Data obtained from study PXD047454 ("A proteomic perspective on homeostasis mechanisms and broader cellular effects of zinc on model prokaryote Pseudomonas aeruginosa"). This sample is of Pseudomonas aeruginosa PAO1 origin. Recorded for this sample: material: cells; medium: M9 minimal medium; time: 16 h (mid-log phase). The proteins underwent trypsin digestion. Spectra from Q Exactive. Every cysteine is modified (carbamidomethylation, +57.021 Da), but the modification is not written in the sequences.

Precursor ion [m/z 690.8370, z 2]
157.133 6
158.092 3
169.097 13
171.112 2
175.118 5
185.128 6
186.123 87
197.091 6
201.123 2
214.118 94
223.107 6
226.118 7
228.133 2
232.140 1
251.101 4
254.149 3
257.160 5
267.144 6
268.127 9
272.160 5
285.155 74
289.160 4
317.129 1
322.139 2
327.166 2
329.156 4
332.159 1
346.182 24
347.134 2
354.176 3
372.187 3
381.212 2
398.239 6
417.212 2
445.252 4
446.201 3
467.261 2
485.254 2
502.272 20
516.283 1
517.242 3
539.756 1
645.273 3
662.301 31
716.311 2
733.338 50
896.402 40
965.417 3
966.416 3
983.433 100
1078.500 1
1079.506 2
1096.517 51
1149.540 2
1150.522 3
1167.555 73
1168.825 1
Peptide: NVALSYACGVGGGR
ID confidence: 99%
Alternatives: nothing close
Chemical formula: C57H93N19O19S
Calculated mass: 1379.6616 Da
Mass error: -1.5 ppm
Intensity explained: 94%
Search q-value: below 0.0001
Precursor neutral mass: 1379.659 Da
Order not fixed by the main ion series: N1-V2
Fragment annotation: internal AL-CO (157.13), y1-NH3 (158.09), internal VA (171.11), y1 (175.12), internal AL (185.13), a2 (186.12), b2-NH3 (197.09), internal LS (201.12), b2 (214.12), internal SY-CO (223.11), y2 (232.14), internal SY (251.10), internal ALS-H2O (254.15), a3 (257.16), b3-H2O (267.14), b3-NH3 (268.13), internal ALS (272.16), b3 (285.16), y3 (289.16), internal CGV (317.13), internal SYA (322.14), y4-NH3 (329.16), y4 (346.18), b4-NH3 (381.21), b4 (398.24), y5 (445.25), b5-H2O (467.26), y6 (502.27), y11-H2O^2 (539.76), y7-NH3 (645.27), y7 (662.30), y8-NH3 (716.31), y8 (733.34), y9 (896.40), y10-H2O (965.42), y10-NH3 (966.42), y10 (983.43), y11-H2O (1078.50), y11 (1096.52), b12 (1149.54), y12-NH3 (1150.52), y12 (1167.56)